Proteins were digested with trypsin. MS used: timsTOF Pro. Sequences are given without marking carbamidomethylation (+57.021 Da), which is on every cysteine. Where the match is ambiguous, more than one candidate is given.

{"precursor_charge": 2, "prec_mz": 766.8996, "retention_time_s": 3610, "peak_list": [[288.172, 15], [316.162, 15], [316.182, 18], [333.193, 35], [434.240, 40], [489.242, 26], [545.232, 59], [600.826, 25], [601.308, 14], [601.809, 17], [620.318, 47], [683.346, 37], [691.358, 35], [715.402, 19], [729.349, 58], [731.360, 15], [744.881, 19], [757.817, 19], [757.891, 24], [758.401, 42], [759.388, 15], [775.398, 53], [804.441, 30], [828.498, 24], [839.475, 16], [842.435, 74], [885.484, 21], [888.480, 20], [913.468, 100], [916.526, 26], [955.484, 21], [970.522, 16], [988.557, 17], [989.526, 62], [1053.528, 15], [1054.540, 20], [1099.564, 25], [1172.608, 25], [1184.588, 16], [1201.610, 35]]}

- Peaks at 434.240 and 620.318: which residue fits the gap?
  A difference of 186.078 is observed; it matches tryptophan (W), residue mass 186.079.

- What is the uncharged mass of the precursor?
  Subtract 1.00728 from the m/z and multiply the result by 2: 1531.785 Da.

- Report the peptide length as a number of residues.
  13 residues long.

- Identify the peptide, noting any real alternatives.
  SRGEDAIIAWTWK (confident, 99%)

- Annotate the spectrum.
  [(333.193, "y2"), (434.240, "y3"), (620.318, "y4"), (691.358, "y5"), (804.441, "y6"), (988.557, "y8"), (545.232, "b5"), (729.349, "b7"), (842.435, "b8"), (913.468, "b9"), (1099.564, "b10"), (316.162, "y2-NH3"), (885.484, "a9"), (757.891, "precursor-H2O^2+")]

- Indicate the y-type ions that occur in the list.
  y2, y3, y4, y5, y6 and y8.

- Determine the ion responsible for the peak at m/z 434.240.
  At m/z 434.240: y3, corresponding to the last 3 residues (TWK), charge 1+.